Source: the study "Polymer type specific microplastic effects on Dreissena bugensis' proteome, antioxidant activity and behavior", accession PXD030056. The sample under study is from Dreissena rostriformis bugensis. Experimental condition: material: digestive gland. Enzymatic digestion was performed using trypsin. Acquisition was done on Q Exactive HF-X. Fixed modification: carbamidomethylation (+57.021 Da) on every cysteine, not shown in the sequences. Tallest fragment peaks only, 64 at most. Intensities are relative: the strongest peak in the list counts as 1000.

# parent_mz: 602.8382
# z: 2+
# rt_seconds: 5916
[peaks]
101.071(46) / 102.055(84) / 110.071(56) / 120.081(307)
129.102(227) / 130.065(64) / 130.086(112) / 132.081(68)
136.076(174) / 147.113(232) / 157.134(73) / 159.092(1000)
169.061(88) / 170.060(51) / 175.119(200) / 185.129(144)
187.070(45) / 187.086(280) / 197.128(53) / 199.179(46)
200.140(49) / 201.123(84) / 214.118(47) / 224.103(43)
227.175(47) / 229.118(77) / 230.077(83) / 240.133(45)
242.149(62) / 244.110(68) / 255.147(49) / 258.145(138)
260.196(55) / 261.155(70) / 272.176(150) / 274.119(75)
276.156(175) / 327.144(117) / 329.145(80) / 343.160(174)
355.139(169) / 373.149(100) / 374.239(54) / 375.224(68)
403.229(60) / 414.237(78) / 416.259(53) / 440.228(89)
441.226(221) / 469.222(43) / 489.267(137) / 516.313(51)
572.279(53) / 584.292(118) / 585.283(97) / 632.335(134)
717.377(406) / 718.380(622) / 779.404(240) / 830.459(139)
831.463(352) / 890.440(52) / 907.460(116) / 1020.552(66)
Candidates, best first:
#1 LALQFSEIGAR - 95%
Mods: none
Mass error: +0.6 ppm
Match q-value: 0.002
Neutral mass: 1203.662 Da
Peptide ends: one end was not made by the enzyme
Fragment assignments: 101.07 (imm. Q) | 102.06 (imm. E) | 120.08 (imm. F) | 157.13 (a2) | 175.12 (y1) | 185.13 (b2) | 416.26 (y4) | 632.34 (y6) | 779.40 (y7) | 890.44 (y8-NH3) | 907.46 (y8) | 1020.55 (y9)